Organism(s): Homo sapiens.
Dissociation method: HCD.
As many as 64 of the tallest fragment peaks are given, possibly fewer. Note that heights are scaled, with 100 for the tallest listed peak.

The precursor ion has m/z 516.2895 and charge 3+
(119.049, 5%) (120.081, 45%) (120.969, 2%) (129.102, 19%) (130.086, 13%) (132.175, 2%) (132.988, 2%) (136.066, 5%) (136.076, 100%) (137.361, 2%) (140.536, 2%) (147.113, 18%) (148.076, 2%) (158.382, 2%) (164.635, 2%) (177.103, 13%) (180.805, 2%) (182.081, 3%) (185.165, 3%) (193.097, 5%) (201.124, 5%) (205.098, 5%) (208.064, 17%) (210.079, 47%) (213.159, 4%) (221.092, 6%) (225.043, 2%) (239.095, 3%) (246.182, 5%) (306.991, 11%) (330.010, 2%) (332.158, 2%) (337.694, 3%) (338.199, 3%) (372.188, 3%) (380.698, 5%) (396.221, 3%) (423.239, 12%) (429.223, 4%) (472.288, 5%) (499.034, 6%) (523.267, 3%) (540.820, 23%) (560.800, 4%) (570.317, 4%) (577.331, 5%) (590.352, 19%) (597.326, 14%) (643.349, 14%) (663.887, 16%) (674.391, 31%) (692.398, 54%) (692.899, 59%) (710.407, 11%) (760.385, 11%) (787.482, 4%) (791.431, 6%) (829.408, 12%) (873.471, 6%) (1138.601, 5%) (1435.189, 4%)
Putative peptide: YGFVHRIPPSFVK
Conf.: 99%
Molecular formula: C76H111N19O16; Error: +0.7 ppm; Matched intensity: 67%; Backbone bonds with an ion: 10 of 12; Taxon: Homo sapiens; Measured neutral mass: 1545.847 Da; Order not shown by the fragments: P9-F11
Labelled peaks: 136.08 [imm Y]; 692.90 [y_12++ isotope]; 692.40 [y_12++]; 120.08 [imm F]; 674.39 [y_6]; 540.82 [y_9++]; 590.35 [y_10++]; 129.10 [y_1-H2O]; 147.11 [y_1]; 663.89 [y_11++]; 130.09 [y_1-NH3]; 177.10 [GF-CO internal]; 760.39 [b_6]; 221.09 [b_2]; 873.47 [b_7]; 246.18 [y_2]; 193.10 [a_2]; 577.33 [y_5]; 205.10 [GF internal]; 380.70 [b_6++]; 472.29 [y_8++]; 787.48 [y_7]; 372.19 [b_6-NH3++]; 337.69 [y_6++]; 332.16 [PSF internal]